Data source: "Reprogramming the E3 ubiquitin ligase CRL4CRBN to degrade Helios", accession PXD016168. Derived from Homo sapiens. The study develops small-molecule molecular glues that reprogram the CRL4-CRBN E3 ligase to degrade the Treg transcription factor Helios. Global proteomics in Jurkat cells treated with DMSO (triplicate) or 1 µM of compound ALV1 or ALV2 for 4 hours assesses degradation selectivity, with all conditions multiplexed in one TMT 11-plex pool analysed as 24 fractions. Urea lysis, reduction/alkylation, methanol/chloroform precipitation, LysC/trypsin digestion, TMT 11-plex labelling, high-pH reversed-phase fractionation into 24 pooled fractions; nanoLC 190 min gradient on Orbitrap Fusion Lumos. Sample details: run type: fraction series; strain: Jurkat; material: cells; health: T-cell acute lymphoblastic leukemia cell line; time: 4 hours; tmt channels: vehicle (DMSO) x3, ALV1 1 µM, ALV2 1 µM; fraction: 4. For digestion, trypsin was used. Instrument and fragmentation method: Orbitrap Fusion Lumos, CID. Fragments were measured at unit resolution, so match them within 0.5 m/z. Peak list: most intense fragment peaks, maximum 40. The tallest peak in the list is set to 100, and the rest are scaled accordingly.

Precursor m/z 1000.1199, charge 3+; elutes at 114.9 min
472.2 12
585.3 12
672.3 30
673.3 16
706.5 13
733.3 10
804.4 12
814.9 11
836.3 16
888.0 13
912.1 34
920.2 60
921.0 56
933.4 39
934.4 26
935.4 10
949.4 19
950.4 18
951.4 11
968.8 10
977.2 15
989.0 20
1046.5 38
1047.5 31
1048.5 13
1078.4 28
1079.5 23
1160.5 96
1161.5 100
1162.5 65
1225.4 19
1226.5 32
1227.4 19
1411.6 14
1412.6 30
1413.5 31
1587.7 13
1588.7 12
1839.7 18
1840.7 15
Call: [TMT6plex]-AC[Carbamidomethyl]GAGSAELNPNSEWFENYSLC[Carbamidomethyl]HR
Conf.: 99%
PTMs: a TMT 6/10/11-plex tag on the N-terminus, carbamidomethylation on C2 and carbamidomethylation on C22
Theoretical neutral mass: 2997.3337 Da
Mass error: +1.4 ppm
Intensity explained: 54%
Taxon: Homo sapiens
Observed mass: 2997.338 Da
Peak assignments: 472.2 is y3, 585.3 is y4, 672.3 is y5, 949.4 is y7, 1078.4 is y8, 1225.4 is y9, 1411.6 is y10, 706.5 is y10++, 920.2 is y14++, 977.2 is y15++, 733.3 is b6, 804.4 is b7, 933.4 is b8, 1046.5 is b9, 1160.5 is b10, 1587.7 is b14, 1412.6 is b23++, 673.3 is y5 isotope, 934.4 is b8 isotope, 1047.5 is b9 isotope, 1079.5 is y8 isotope, 1588.7 is b14 isotope